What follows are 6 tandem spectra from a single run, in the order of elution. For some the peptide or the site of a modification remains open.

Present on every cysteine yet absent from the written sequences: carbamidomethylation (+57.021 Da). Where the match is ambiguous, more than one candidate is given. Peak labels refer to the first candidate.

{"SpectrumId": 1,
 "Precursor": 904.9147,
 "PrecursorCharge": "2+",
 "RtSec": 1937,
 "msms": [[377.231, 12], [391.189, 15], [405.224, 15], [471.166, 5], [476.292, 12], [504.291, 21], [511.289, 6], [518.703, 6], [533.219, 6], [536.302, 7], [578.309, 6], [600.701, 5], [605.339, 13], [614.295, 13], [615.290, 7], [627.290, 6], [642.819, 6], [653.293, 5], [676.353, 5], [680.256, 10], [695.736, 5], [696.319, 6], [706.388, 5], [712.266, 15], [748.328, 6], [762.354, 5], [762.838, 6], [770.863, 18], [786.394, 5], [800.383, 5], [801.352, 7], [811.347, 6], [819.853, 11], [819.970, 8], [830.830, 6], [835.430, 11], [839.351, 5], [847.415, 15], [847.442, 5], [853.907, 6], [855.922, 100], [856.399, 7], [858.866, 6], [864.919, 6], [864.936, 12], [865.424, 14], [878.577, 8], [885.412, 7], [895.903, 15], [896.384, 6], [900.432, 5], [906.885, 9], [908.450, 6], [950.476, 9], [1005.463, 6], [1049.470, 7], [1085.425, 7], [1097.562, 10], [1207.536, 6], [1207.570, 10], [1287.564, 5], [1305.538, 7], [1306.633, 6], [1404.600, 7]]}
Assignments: 377.23 a_4; 391.19 y_3; 405.22 b_4; 504.29 b_5; 605.34 b_6; 614.30 y_6-H3PO4; 706.39 b_7; 712.27 y_6; 770.86 y_14-H3PO4++; 819.85 y_14++; 835.43 b_8; 855.92 precursor-H3PO4++; 895.90 precursor-H2O++; 1005.46 y_9-H3PO4; 1085.43 y_9-H2O; 1097.56 b_10; 1207.57 y_11-H3PO4; 1305.54 y_11; 1306.63 y_12-H3PO4; 1404.60 y_12
Suggested sequence: LGPHVTTEYVGPS(ph)SER [medium]; or LGPHVTTEYVGPSS(ph)ER [very low]

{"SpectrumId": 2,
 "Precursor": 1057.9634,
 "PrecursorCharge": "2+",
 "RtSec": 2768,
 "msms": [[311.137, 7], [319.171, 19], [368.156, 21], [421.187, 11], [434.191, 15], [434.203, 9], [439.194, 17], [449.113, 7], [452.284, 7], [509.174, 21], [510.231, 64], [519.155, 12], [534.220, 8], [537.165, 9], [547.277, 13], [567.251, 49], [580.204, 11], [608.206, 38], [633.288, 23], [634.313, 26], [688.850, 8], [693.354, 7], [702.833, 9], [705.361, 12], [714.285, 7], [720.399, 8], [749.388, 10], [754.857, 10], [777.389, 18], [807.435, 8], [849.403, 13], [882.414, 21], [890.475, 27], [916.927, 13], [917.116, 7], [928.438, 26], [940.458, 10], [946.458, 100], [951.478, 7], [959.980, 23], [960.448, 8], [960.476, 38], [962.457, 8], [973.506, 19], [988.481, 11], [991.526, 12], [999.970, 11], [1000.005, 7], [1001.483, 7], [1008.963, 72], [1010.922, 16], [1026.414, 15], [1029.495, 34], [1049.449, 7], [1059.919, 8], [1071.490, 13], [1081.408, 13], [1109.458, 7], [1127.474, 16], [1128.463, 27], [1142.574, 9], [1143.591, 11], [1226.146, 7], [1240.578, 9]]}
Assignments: 311.14 b_4-H3PO4; 319.17 y_3; 368.16 b_5-H3PO4; 434.20 y_4; 439.19 b_6-H3PO4; 509.17 a_6; 510.23 b_7-H3PO4; 519.16 b_6-H2O; 537.17 b_6; 547.28 y_5; 567.25 b_8-H3PO4; 608.21 b_7; 634.31 y_6; 705.36 y_14-H3PO4++; 777.39 b_10-H3PO4; 849.40 y_8; 882.41 y_18++; 890.48 b_11-H3PO4; 916.93 y_19-H3PO4++; 928.44 y_9-H2O; 946.46 y_9; 1008.96 precursor-H3PO4++; 1029.50 y_10-H3PO4; 1049.45 precursor-NH3++; 1071.49 b_12-H3PO4; 1109.46 y_10-H2O; 1127.47 y_10; 1142.57 y_11-H3PO4; 1240.58 y_11
Suggested sequence: SPS(ph)GGAAGPLLT(ph)PSQSLDGSR [low]; or S(ph)PSGGAAGPLLT(ph)PSQSLDGSR [low]

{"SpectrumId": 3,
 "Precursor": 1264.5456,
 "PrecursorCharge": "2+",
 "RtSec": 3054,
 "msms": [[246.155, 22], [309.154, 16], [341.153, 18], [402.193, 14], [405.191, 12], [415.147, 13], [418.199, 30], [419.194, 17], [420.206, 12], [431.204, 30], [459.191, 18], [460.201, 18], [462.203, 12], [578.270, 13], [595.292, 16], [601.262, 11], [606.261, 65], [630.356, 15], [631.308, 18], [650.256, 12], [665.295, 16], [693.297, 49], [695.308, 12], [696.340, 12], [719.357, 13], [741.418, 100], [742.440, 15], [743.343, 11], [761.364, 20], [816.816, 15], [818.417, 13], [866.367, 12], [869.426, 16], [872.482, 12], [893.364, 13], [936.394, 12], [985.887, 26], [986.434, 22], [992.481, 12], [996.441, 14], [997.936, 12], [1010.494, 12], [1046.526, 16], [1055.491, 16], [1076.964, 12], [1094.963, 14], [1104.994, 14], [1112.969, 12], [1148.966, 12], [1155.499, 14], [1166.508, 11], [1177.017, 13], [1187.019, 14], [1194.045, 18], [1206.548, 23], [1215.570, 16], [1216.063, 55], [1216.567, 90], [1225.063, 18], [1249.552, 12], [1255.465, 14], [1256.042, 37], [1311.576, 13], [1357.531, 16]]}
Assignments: 246.16 y_2; 418.20 y_4; 459.19 b_4; 578.27 a_5; 606.26 b_5; 665.30 a_6; 693.30 b_6; 741.42 y_7; 869.43 y_16-H3PO4++; 1094.96 y_19-H2O++; 1177.02 y_20-NH3++; 1215.57 precursor-H3PO4++; 1256.04 precursor-NH3++
Suggested sequence: ASYHFSPEELDENTS(ph)PLLGDAR [fairly high]

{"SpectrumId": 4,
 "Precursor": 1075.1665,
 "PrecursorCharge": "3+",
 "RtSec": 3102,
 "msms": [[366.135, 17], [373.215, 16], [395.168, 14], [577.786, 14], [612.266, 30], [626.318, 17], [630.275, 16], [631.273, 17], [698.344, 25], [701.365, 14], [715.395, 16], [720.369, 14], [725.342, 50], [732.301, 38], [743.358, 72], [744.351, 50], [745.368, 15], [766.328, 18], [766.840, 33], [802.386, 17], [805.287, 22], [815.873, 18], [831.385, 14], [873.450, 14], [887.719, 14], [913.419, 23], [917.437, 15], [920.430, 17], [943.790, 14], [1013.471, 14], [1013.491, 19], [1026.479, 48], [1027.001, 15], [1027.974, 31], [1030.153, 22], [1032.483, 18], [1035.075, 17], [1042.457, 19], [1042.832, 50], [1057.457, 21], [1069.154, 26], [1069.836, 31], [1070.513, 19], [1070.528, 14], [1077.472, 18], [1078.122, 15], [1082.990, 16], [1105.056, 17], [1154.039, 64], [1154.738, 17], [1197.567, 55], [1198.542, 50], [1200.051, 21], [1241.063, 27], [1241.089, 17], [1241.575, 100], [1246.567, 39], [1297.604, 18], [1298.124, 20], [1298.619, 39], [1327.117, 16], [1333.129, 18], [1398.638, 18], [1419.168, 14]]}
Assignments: 612.27 b_7-H2O; 630.28 b_7; 725.34 b_8-H2O; 743.36 b_8; 913.42 y_16++; 917.44 b_10; 1026.48 y_18++; 1069.15 precursor-H2O+++; 1154.04 b_24++; 1197.57 y_22++; 1241.06 y_23++; 1297.60 y_24++; 1333.13 y_25++; 1398.64 b_15; 1419.17 y_27++
Suggested sequence: EGLSGDALSSPSAPEPVVGTPDDKLDADY(ph)IK [low]; or EGLSGDALSSPSAPEPVVGT(ph)PDDKLDADYIK [very low]

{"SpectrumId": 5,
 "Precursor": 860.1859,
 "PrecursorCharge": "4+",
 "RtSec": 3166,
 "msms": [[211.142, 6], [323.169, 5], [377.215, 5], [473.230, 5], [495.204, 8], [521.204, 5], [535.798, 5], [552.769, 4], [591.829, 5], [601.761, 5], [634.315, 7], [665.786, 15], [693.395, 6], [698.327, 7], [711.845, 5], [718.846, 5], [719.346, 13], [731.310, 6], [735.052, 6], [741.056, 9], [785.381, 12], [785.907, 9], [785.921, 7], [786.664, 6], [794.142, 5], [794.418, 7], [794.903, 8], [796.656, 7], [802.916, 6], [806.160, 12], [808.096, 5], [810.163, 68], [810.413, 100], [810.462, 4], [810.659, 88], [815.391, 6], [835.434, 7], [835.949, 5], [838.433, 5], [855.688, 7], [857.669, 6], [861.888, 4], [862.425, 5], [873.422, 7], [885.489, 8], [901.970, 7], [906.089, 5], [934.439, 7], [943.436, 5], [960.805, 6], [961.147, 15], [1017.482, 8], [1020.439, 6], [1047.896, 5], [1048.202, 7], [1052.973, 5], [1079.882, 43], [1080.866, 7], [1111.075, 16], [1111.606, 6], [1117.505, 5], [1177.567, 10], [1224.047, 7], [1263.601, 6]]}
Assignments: 377.22 y_7++; 591.83 b_11++; 718.85 y_13++; 785.92 b_15++; 810.16 y_30++++; 810.41 y_30++++ M+1; 810.66 y_30++++ M+2; 855.69 precursor-H2O++++; 934.44 y_17++; 960.81 y_27+++; 961.15 y_27+++ M+1; 1017.48 y_9; 1079.88 y_30+++
Suggested sequence: TVPLFPHPPVPSLSTSESKPPPQPS(ph)PPTSPVR [low]; or TVPLFPHPPVPSLSTSESKPPPQPSPPTS(ph)PVR [very low]

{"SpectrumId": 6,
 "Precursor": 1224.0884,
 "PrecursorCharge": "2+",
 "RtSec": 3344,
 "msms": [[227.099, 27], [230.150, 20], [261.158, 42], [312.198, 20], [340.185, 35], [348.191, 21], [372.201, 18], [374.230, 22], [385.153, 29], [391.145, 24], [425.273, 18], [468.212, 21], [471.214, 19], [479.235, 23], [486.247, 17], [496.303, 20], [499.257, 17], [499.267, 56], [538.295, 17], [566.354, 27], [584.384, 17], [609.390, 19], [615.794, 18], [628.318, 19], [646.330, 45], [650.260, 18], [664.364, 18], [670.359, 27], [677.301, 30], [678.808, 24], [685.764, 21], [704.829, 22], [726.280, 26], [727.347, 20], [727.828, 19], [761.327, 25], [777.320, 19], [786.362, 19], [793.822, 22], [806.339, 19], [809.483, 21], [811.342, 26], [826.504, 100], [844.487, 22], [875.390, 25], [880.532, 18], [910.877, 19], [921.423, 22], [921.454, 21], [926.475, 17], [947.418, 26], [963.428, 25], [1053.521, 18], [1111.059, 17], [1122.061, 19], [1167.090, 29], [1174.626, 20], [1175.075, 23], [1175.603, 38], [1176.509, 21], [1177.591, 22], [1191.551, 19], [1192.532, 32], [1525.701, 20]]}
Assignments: 230.15 b_2; 261.16 y_2; 340.19 int PEI; 499.27 b_4-H2O; 566.35 int PEIIL; 646.33 b_5-H2O; 677.30 b_11-H3PO4++; 809.48 y_7-NH3; 811.34 b_13++; 826.50 y_7; 1111.06 y_19-H3PO4++
Suggested sequence: KTWTFCGT(ph)PEYVAPEIILNK [low]; or KTWT(ph)FCGTPEYVAPEIILNK [very low]

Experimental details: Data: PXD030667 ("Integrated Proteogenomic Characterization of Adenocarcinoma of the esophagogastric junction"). Material from Homo sapiens was analysed. Proteolysis: trypsin. The mass spectrometer was autoflex.